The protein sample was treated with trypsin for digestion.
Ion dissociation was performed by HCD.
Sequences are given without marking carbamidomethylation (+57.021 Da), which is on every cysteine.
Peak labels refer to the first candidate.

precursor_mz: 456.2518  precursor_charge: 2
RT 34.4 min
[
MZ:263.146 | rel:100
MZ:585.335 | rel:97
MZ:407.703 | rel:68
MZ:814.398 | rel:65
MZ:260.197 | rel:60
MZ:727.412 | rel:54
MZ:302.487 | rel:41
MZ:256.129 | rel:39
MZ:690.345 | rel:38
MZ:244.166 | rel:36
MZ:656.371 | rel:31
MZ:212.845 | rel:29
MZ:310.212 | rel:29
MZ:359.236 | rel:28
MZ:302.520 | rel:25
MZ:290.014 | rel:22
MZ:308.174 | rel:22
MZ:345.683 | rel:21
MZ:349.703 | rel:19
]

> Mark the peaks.
359.236,y3 +ALR
585.335,y5 +PE
656.371,y6 +A
727.412,y7 +A
256.129,b3 +SPA

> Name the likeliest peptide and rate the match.
SPAAPEALR
Confidence in the match: confident
Other candidates: -

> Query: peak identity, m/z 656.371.
m/z 656.371, ion y6, the last 6 residues (APEALR), charge 1+.

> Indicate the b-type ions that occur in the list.
b3.

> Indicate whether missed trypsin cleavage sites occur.
Missed cleavages: none.